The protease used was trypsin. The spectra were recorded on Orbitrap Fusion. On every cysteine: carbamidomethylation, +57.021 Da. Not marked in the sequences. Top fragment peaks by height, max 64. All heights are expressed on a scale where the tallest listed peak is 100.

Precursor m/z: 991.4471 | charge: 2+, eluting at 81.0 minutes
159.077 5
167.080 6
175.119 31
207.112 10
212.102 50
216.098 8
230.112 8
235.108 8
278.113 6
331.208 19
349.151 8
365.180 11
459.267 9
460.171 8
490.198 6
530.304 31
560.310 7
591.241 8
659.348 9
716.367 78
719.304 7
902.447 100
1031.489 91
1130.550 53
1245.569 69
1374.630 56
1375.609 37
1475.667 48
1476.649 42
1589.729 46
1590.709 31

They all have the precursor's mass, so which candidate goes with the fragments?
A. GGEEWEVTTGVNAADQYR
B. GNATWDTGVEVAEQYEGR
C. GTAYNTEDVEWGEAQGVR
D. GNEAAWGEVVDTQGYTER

Candidate C. How many b and y ions does each candidate match? 1 for A, 1 for B, 15 for C and 1 for D.

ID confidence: secure
Ions assigned: 159.08 = b(2), 175.12 = y(1), 207.11 = int AY-CO, 212.10 = b(3)-H2O, 216.10 = int NT, 230.11 = b(3), 235.11 = int AY, 278.11 = int YN, 331.21 = y(3), 349.15 = int AYN, 459.27 = y(4), 490.20 = b(5)-NH3, 530.30 = y(5), 591.24 = b(6)-NH3, 659.35 = y(6), 716.37 = y(7), 719.30 = b(7)-H2O, 902.45 = y(8), 1031.49 = y(9), 1130.55 = y(10), 1245.57 = y(11), 1374.63 = y(12), 1475.67 = y(13), 1589.73 = y(14)